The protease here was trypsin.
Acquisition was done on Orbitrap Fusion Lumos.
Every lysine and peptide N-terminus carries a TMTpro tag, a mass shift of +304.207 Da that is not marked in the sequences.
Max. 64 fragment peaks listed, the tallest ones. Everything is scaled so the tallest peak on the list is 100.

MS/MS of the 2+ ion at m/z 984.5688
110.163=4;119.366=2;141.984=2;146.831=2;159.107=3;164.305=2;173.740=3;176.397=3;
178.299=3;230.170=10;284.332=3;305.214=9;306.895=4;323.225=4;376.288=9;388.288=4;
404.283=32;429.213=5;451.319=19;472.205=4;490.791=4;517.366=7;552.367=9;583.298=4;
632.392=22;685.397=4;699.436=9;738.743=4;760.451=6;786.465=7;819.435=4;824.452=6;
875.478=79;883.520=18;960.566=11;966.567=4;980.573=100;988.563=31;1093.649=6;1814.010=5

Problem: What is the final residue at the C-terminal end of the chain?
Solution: Lysine, K.

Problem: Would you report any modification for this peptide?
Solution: No, none to report.

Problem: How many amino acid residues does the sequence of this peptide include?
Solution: Residues: 12.

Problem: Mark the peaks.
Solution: {"305.214": "cleaved tag", "376.288": "a1", "404.283": "b1", "429.213": "int. PPSF", "451.319": "y1", "472.205": "int. LDQD", "490.791": "y6++", "517.366": "b2", "552.367": "y2", "632.392": "b3", "699.436": "y3", "760.451": "b4", "786.465": "y4", "875.478": "b5", "883.520": "y5", "960.566": "a6", "980.573": "y6", "988.563": "b6", "1093.649": "y7"}

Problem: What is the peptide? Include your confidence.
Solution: VLDQDIPPSFTK - 0.99